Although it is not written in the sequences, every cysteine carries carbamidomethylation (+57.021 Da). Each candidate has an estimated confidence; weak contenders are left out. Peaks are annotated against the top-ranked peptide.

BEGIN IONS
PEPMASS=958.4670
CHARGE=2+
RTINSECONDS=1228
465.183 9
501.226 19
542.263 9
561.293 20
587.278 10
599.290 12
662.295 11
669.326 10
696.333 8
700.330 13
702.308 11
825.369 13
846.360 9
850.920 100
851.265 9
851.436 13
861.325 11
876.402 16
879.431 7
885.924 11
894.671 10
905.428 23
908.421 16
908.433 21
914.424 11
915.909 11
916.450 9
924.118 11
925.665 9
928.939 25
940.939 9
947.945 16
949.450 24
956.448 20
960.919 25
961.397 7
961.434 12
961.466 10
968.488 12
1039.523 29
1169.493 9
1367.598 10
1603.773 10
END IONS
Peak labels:
* 561.29 = y_5
* 696.33 = b_7-H2O
* 850.92 = y_16++
* 876.40 = b_17-H2O++
* 879.43 = y_8-H2O
* 949.45 = precursor-H2O++
* 968.49 = y_9
* 1039.52 = y_10
* 1603.77 = y_15
What it could be:
1) TNPNSSIYAAAHQQNTAK | highly likely
Chemical formula: C80H126N26O29
Intensity explained: 34%
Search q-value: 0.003
Precursor neutral mass: 1914.919 Da
Order not shown by the fragments: T1-N2, N4-Y8, A10-Q13, Q14-K18

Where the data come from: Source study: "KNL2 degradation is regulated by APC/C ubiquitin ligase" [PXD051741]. Species sampled: Arabidopsis thaliana. The sample: extract: IgG bead affinity purification, in-gel tryptic digest. The peptides result from digestion with trypsin. Acquisition was done on maXis.